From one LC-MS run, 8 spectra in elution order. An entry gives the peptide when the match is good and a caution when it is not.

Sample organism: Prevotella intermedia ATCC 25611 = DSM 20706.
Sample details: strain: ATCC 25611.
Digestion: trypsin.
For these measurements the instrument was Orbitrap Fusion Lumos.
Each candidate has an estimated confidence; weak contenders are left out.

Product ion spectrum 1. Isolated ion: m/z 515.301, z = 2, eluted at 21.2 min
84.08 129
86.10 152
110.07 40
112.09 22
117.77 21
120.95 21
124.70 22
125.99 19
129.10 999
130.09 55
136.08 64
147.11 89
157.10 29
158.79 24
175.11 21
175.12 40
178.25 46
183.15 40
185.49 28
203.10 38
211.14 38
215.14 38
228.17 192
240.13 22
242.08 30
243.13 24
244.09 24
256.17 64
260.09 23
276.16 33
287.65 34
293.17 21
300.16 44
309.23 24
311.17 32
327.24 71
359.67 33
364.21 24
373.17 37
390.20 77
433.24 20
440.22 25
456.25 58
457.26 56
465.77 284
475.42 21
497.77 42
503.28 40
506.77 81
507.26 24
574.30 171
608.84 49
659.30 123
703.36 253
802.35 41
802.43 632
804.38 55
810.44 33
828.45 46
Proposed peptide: unassigned
Observed mass: 1028.587 Da

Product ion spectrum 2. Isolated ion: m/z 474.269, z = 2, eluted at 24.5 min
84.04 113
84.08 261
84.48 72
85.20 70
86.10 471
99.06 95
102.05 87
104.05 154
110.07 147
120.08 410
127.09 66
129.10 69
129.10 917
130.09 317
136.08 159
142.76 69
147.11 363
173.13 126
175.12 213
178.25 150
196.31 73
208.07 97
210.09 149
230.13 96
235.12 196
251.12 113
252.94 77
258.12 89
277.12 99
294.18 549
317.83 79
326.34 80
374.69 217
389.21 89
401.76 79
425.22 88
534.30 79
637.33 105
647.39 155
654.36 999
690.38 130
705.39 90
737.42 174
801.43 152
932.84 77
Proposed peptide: unassigned
Observed mass: 946.523 Da

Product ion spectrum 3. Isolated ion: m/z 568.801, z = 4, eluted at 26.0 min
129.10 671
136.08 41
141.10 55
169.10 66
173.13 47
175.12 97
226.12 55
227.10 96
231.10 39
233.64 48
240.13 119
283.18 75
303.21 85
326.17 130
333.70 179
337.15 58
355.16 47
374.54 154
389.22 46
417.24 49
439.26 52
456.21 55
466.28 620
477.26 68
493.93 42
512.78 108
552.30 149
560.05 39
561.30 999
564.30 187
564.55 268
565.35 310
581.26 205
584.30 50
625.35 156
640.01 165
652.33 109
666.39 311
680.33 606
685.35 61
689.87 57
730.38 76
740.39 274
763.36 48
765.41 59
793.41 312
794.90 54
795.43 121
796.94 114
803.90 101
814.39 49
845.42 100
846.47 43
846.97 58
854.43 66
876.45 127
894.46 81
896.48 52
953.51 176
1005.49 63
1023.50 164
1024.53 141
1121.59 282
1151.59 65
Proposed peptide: no confident match
Observed mass: 2271.175 Da

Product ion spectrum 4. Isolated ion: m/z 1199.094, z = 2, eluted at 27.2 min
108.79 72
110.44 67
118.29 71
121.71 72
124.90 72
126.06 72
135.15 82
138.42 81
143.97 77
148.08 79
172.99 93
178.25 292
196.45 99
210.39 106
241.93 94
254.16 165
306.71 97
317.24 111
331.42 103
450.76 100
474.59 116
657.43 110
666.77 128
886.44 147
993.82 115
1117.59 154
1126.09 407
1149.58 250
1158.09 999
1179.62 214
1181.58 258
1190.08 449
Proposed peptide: no peptide assigned
Observed mass: 2396.173 Da

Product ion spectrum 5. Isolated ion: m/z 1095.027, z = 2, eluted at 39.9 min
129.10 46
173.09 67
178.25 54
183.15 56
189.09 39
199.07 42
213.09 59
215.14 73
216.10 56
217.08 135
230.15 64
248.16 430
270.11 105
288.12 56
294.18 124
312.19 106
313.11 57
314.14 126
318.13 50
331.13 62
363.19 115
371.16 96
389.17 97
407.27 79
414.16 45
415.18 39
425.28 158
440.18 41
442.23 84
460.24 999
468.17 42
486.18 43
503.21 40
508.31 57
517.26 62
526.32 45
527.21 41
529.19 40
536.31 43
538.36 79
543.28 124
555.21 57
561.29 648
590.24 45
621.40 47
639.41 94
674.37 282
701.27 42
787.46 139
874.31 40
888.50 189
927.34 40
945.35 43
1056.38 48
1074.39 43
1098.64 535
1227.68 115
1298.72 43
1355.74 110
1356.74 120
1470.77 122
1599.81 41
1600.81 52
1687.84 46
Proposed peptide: no peptide assigned
Observed mass: 2188.039 Da

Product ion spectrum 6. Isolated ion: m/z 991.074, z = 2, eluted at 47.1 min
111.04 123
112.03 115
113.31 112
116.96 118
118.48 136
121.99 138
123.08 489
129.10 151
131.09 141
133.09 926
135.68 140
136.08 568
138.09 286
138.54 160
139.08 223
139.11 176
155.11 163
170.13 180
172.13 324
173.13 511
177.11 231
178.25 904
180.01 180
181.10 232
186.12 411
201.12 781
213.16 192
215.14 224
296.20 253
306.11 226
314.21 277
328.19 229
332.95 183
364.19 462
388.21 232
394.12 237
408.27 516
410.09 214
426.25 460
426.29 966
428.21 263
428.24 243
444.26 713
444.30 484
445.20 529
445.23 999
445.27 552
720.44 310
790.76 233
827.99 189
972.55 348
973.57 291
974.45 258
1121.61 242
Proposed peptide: unassigned
Observed mass: 1980.133 Da

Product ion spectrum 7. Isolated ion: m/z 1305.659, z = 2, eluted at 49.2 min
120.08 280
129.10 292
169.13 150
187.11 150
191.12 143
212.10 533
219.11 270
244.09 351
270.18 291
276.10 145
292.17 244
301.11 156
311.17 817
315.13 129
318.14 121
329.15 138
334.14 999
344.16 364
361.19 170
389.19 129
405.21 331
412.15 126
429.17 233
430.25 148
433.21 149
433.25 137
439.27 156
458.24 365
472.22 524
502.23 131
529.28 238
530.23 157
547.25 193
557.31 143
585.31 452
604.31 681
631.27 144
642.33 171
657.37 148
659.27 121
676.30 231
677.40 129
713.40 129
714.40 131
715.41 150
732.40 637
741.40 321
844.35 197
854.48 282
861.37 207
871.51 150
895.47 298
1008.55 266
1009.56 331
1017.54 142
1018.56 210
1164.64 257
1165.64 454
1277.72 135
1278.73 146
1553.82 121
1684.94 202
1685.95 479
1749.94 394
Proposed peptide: no reliable match
Observed mass: 2609.303 Da

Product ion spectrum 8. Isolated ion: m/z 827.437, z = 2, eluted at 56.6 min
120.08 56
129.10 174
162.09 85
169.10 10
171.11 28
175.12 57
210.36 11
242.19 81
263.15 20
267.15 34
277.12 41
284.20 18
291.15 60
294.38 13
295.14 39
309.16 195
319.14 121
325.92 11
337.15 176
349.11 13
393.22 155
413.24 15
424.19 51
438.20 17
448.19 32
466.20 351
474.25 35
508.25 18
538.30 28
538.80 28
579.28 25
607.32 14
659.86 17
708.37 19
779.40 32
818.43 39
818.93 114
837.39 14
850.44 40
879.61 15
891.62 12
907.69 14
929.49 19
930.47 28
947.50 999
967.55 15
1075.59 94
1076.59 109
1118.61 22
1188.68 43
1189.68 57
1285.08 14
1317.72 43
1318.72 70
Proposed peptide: none found
Observed mass: 1652.859 Da